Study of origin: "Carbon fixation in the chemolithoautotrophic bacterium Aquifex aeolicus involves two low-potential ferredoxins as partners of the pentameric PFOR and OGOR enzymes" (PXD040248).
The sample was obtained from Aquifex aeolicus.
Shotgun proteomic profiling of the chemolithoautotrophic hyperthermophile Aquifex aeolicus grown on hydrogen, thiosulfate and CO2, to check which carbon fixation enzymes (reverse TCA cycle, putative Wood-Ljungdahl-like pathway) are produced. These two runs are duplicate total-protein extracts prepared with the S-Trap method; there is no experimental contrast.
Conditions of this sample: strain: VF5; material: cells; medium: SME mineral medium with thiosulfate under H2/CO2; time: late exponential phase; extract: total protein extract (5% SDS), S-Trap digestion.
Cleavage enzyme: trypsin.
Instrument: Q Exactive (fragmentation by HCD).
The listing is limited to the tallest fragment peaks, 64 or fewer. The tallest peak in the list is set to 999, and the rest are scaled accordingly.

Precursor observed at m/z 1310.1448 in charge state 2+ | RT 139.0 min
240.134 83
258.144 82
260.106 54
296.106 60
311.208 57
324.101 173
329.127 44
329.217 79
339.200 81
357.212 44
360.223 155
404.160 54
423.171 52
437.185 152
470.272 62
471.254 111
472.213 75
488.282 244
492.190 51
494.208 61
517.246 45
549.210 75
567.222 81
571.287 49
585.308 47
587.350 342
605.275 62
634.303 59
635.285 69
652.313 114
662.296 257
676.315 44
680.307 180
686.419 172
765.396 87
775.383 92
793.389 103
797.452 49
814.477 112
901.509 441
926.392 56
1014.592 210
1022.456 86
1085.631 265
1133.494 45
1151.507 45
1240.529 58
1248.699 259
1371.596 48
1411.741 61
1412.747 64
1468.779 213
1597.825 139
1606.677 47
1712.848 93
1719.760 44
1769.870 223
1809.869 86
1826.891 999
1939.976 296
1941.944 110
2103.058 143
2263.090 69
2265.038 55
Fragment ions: 360.223 -> y3, 488.282 -> y4, 587.350 -> y5, 686.419 -> y6, 814.477 -> y7, 901.509 -> y8, 1014.592 -> y9, 1085.631 -> y10, 1248.699 -> y11, 1468.779 -> y13, 1597.825 -> y14, 1712.848 -> y15, 1769.870 -> y16, 1826.891 -> y17, 1939.976 -> y18, 258.144 -> b3, 357.212 -> b4, 517.246 -> b5, 680.307 -> b6, 793.389 -> b7, 1022.456 -> b10, 1151.507 -> b11, 1371.596 -> b13, 470.272 -> y4-H2O, 471.254 -> y4-NH3, 797.452 -> y7-NH3, 1809.869 -> y17-NH3, 240.134 -> b3-H2O, 339.200 -> b4-H2O, 662.296 -> b6-H2O, 775.383 -> b7-H2O, 1133.494 -> b11-H2O, 329.217 -> a4, 652.313 -> a6, 765.396 -> a7, 260.106 -> int VC(+57.02), 296.106 -> int C(+57.02)Y-CO, 324.101 -> int C(+57.02)Y, 404.160 -> int GSVC(+57.02), 423.171 -> int VC(+57.02)Y, 437.185 -> int C(+57.02)YI, 494.208 -> int C(+57.02)YIG
Top hit: IGSVC(+57.02)YIGGDEGYYALSQVVQNVK [0.99]
Modified residues: carbamidomethylation on C5; Theoretical neutral mass: 2618.2687 Da; Cleavages seen: 18 of 23; Protein match: Uncharacterized protein aq_243 (aq_243, O66606); Position in protein: 114-137; Stretches of unproven order: I1-S3, G12-Y13, N22-K24